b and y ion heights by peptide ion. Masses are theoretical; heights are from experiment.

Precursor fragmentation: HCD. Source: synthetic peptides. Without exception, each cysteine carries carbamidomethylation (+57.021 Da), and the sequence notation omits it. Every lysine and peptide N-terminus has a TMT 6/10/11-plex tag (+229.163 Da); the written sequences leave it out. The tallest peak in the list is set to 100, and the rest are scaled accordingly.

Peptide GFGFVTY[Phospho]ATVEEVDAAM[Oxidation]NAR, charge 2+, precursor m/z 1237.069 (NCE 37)
175.12; 41% [y1]
246.16; 14% [y2]
287.19; 53% [b1]
360.20; 25% [y3]
434.26; 42% [b2]
491.28; 59% [b3]
638.35; 100% [b4]
649.31; 30% [y6]
737.42; 66% [b5]
838.47; 34% [b6]
1081.50; 13% [b7]
1152.53; 21% [b8]
1253.58; 9% [b9]
1352.65; 8% [b10]
1481.69; 8% [b11]
1610.73; 8% [b12]

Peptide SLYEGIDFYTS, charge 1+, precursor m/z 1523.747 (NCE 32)
317.20; 14% [b1]
430.29; 24% [b2]
593.35; 27% [b3]
722.39; 43% [b4]
779.41; 49% [b5]
892.50; 26% [b6]
1007.52; 100% [b7]
1154.59; 33% [b8]
1317.66; 20% [b9]
1418.70; 8% [b10]